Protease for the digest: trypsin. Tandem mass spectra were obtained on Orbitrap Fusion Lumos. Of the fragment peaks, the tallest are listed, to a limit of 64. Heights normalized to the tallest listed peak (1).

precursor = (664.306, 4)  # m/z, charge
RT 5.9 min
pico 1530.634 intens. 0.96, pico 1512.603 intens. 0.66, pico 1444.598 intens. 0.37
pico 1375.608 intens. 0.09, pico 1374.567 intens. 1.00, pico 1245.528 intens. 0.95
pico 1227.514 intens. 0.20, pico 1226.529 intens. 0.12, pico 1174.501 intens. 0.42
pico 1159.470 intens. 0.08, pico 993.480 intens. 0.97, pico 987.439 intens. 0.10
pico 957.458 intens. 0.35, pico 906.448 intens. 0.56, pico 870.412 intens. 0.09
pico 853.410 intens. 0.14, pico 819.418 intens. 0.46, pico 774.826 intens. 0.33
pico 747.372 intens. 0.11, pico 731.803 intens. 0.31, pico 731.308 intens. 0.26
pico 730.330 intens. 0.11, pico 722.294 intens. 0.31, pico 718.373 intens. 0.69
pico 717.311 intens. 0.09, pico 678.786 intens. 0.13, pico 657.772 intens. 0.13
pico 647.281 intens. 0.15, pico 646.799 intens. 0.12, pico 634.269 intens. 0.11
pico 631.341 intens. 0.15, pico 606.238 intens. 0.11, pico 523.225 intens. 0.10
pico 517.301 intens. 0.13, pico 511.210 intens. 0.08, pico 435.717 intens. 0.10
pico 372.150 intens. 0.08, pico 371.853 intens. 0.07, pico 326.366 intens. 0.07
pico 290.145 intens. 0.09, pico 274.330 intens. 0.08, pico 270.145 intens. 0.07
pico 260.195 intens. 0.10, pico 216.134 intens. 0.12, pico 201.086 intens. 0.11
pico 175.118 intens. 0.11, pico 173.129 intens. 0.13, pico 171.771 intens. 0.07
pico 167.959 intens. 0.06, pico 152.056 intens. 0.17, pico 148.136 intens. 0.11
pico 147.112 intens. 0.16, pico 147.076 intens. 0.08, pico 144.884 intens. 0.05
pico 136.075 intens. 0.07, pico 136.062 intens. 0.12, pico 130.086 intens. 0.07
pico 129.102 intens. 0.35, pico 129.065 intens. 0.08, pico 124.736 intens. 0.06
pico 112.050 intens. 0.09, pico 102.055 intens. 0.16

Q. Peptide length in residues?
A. The peptide is 24 residues long.

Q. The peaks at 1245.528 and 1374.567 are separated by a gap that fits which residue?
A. The spacing of 129.039 matches glutamate (E), whose residue mass is 129.043.

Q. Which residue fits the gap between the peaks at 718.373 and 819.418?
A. Peak-to-peak difference 101.045; matches threonine (T), residue mass 101.048.

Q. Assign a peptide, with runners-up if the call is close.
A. SKNEDRGEEEAESSISSTSNEQLK (prob. 99%)

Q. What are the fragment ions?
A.
- immonium E, 102.055
- y1-18, 129.102
- y1-17, 130.086
- y1, 147.112
- internal EA, 201.086
- b2, 216.134
- y2, 260.195
- internal NEQ, 372.150
- y4, 517.301
- b9^2, 523.225
- y5, 631.341
- b12-18^2, 678.786
- y6, 718.373
- b13-18^2, 722.294
- b13^2, 731.308
- b14^2, 774.826
- y7, 819.418
- y8, 906.448
- y9, 993.480
- b10, 1174.501
- b11-18, 1227.514
- b11, 1245.528
- b12, 1374.567
- b13-17, 1444.598
- b14-18, 1530.634

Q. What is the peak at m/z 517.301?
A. You are looking at y4 at m/z 517.301, which corresponds to the last 4 residues (EQLK), charge 1+.

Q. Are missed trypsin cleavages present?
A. The missed-cleavage count is 2, with no cut after K2 and R6.

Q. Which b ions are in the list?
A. b2, b9, b10, b11, b12, b13 and b14.

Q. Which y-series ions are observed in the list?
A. y1, y2, y4, y5, y6, y7, y8 and y9.